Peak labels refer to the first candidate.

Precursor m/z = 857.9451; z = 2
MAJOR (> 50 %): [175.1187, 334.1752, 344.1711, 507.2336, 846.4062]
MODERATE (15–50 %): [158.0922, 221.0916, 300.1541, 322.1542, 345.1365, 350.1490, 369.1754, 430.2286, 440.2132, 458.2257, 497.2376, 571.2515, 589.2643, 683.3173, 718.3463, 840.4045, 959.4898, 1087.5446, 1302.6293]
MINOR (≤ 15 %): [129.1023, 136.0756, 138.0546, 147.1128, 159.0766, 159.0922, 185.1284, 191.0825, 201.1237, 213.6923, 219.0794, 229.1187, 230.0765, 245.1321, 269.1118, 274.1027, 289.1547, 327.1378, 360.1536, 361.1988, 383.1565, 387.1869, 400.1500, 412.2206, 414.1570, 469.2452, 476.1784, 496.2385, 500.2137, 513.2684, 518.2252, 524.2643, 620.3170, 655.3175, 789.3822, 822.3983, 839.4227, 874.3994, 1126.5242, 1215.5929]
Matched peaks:
y1 +R 175.1187
y6 718.3463
y7 +A 789.3822
y8 +G 846.4062
y9 +L 959.4898
y10 +Q 1087.5446
y11 +Q 1215.5929
y12 +S 1302.6293
b2 +IA 185.1284
b3 +D 300.1541
y1-NH3 158.0922
internal SEQ 345.1365
internal ADLS 387.1869
Putative IDs:
  IADLSQQLGASEQAQR (confidence 90%)
Chemical formula: C70H119N23O27 | Calculated monoisotopic mass: 1713.8646 Da | Precursor error: +6.5 ppm | Matched intensity: 29% | Taxon: Callithrix jacchus | Neutral mass: 1713.876 Da

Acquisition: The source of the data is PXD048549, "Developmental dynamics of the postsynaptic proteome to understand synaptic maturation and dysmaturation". The study covers Callithrix jacchus and Mus musculus. Protease used: trypsin. Acquisition details: instrument Q Exactive HF-X, fragmentation HCD.